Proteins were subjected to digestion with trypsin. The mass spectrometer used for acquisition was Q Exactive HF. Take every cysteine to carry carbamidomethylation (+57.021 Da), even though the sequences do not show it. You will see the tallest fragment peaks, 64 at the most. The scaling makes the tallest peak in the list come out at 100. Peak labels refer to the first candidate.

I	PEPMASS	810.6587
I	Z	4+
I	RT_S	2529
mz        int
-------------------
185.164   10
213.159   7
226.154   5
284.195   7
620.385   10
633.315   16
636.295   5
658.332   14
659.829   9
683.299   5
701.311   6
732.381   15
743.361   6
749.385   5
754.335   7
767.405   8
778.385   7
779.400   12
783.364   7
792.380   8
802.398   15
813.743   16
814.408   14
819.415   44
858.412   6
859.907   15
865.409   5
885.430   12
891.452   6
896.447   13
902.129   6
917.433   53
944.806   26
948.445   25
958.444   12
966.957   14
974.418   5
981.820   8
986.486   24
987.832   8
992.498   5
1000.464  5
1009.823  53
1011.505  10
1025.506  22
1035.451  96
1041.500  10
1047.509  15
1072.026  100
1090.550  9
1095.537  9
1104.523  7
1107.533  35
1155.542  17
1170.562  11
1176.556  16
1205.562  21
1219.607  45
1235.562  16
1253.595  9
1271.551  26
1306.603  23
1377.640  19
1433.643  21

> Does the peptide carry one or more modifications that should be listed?
Yes, record deamidation on N15.

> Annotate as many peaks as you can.
a2 185.164
b2 213.159
internal PK 226.154
b3 284.195
y6 658.332
y11²⁺ 659.829
y14²⁺ 802.398
y22³⁺ 813.743
y15²⁺ 859.907
y16²⁺ 917.433
y26³⁺ 948.445
y17-NH3²⁺ 958.444
y17²⁺ 966.957
y28³⁺ 1009.823
y29³⁺ 1047.509
y19²⁺ 1072.026
y9 1090.550
y20²⁺ 1107.533
y10 1219.607

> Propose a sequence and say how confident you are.
1. VIAISSDDPKAPLVN[Deamidated]DVADVEREFPGELDK	98%